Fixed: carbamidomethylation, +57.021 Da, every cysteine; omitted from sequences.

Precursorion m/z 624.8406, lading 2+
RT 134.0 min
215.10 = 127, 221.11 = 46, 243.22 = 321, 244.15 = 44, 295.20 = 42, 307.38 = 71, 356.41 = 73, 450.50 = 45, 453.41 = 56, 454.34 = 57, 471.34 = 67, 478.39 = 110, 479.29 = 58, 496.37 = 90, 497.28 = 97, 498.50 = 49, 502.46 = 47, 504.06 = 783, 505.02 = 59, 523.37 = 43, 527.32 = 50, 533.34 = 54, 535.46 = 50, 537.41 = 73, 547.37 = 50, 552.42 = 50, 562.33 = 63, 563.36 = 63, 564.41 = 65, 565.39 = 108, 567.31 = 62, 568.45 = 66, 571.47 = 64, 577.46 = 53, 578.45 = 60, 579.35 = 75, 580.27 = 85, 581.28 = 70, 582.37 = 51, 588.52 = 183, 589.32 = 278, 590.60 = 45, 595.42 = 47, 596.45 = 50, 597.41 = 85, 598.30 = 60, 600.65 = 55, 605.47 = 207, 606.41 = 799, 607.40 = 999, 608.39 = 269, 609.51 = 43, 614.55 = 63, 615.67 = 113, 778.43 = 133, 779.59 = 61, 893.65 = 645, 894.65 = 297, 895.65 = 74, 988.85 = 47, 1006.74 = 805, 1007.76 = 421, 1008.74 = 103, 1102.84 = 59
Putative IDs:
1. LEIN(deam)FEELLK: 0.99
Calculated monoisotopic mass: 1247.6649 Da; Precursor mass error: +1.4 ppm; Cleavages seen: 6 of 9; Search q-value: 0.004; Protein's organism: Homo sapiens; Observed mass: 1247.667 Da; Order taken from the database: F5-E6, E7-L9
Fragment annotation: y4 502.46, y6 778.43, y7 893.65, y8 1006.74, y8²⁺ 504.06, y9²⁺ 568.45, b2 243.22, b4 471.34, b9 1102.84, y5-NH3 614.55, b4-H2O 453.41, b4-NH3 454.34, y6 13C 779.59, y7 13C 894.65, y8 13C 1007.76

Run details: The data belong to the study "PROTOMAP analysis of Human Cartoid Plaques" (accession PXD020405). The sample was taken from Homo sapiens. Sample details: material: carotid atherosclerotic plaque tissue; clinical group: carotid atherosclerosis; method: SDS-PAGE in-gel tryptic digest, label-free LC-MS/MS; fraction: gel band 6. The peptides result from digestion with trypsin. Precursors were fragmented using CID. The fragment scans are low resolution (about ±0.5 m/z).